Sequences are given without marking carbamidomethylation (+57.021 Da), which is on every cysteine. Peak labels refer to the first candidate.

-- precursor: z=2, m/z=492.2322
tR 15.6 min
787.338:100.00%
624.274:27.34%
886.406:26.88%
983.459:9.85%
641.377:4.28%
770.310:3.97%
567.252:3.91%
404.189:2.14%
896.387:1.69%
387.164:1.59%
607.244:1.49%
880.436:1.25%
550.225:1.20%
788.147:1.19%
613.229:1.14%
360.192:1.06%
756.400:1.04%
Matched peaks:
y3: 404.189
y4: 567.252
y5: 624.274
y6: 787.338
y7: 886.406
b3: 360.192
y3-NH3: 387.164
y4-NH3: 550.225
y5-NH3: 607.244
y6-NH3: 770.310
prec: 983.459
Ranking:
1. PVYGYNDR - 0.99
Formula: C44H62N12O14 | Calculated mass: 982.4508 Da | Explained intensity: 94% | Bond coverage: 5 of 7 | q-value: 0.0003 | Protein match: Uncharacterized protein (SAMN05444388_11023, A0A1M5SJM9) | Location: 128-135 | Protein's organism: Flavobacterium johnsoniae | Neutral mass: 982.450 Da | Residues whose order the peaks leave open: N6-R8

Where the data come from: Sample from Flavobacterium johnsoniae. Protease for the digest: trypsin. Measured on timsTOF Pro.